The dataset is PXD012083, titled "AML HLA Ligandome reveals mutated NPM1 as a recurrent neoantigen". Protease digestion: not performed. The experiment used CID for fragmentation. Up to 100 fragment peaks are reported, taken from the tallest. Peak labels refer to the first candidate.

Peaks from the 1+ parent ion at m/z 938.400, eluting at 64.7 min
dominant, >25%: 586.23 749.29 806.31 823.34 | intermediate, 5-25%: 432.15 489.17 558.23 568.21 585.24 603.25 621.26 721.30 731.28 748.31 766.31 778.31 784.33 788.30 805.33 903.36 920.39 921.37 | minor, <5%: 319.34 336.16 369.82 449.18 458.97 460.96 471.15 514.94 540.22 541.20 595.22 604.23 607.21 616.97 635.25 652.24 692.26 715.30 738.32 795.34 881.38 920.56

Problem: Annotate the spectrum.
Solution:
y3 336.16
y7 621.26
y8 784.33
y9 881.38
b7 603.25
b8 766.31
b9 823.34
y7-NH3 604.23
b7-H2O 585.24
b7-NH3 586.23
b8-H2O 748.31
b8-NH3 749.29
b9-H2O 805.33
b9-NH3 806.31
a8 738.32
a9 795.34
precursor-H2O 920.39
precursor-NH3 921.37

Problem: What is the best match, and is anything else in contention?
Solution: {"GPYGGGNYGP": 0.99}

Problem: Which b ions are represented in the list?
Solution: b7, b8 and b9.

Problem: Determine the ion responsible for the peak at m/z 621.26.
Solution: The identity of the m/z 621.26 peak is y7: the last 7 residues (GGGNYGP), charge 1+.

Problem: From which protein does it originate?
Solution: Heterogeneous nuclear ribonucleoproteins A2/B1 (HNRNPA2B1, P22626), residues 329 to 338.

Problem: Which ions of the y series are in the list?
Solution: y3, y7, y8 and y9.